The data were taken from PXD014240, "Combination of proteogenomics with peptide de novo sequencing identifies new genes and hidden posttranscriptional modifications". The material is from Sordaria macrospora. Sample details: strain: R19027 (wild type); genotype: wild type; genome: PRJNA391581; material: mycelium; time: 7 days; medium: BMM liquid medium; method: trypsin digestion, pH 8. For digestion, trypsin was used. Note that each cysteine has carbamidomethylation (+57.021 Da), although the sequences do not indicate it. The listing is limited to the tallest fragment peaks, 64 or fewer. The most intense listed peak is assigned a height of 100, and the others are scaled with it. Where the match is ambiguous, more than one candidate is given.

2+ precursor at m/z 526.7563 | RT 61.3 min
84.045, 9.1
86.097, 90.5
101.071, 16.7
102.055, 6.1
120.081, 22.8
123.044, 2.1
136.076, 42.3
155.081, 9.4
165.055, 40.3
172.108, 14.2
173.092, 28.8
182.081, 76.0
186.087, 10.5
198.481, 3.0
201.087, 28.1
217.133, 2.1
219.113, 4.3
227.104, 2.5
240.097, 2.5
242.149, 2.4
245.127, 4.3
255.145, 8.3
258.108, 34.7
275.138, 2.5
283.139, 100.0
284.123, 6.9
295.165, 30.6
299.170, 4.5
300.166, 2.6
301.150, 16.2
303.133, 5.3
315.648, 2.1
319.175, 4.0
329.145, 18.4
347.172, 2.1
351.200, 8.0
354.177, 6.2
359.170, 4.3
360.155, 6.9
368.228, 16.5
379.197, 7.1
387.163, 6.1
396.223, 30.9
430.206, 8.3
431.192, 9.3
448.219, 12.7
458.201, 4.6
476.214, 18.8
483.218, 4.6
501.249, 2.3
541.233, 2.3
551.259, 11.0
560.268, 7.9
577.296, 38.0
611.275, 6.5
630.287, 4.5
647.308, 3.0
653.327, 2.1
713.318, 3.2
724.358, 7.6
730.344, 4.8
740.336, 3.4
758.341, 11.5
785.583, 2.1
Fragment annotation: 182.08: y(1), 295.17: y(2), 577.30: y(5), 724.36: y(6), 201.09: b(2), 258.11: b(3), 329.15: b(4), 476.21: b(5), 630.29: b(7), 758.34: b(8), 560.27: y(5)-17, 240.10: b(3)-18, 458.20: b(5)-18, 740.34: b(8)-18, 173.09: a(2), 301.15: a(4), 448.22: a(5), 155.08: int(PG), 186.09: int(GQ), 217.13: int(FP-28), 219.11: int(AF), 242.15: int(QL), 245.13: int(FP), 283.14: int(PGQ), 299.17: int(GQL), 396.22: int(PGQL), 430.21: int(FPGQ), 84.05: immonium E-18, 86.10: immonium L/I, 101.07: immonium Q, 102.06: immonium E, 120.08: immonium F, 136.08: immonium Y
Proposed sequence: AEGAFPGQLY, probability 0.99
Formula: C49H69N11O15; Monoisotopic mass: 1051.4975 Da; Intensity explained: 78%; From protein: SMP-30/Gluconolactonase/LRE-like region domain-containing protein (SMACR_06848, A0A8S8ZPJ0); Position in protein: 395-404; Precursor neutral mass: 1051.498 Da